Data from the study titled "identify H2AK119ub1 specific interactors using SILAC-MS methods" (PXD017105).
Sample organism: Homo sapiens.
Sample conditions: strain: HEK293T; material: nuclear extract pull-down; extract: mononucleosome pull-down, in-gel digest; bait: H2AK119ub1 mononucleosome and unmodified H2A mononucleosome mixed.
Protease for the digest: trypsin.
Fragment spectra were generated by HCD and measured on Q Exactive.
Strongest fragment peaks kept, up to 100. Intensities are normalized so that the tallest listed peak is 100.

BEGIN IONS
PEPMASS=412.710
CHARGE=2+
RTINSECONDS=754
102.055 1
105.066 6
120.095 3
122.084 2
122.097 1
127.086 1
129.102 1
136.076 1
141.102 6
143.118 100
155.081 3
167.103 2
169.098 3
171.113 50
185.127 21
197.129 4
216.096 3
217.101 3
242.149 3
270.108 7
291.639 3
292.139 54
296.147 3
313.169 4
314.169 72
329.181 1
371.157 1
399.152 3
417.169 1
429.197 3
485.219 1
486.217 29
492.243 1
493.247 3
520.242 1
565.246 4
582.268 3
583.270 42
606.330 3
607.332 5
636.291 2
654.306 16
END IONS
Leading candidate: GIAPGDER[Label:13C(6)15N(4)] - 99%
Formula: C27[13C]6H55N7[15N]4O13
Calculated monoisotopic mass: 823.4063 Da
Explained intensity: 87%
Cleavages seen: 6 of 7
Taxon: Homo sapiens
Measured neutral mass: 823.405 Da
Assigned peaks: Imm-E at 102.055, internal-PG-CO at 127.086, internal-AP-CO at 141.102, a2 at 143.118, internal-PG at 155.081, internal-AP at 169.098, b2 at 171.113, y1 at 185.127, b3 at 242.149, internal-PGD at 270.108, y5++ at 292.139, y2 at 314.169, internal-PGDE at 399.152, y3 at 429.197, y4 at 486.217, y5 at 583.270, y6-H2O at 636.291, y6 at 654.306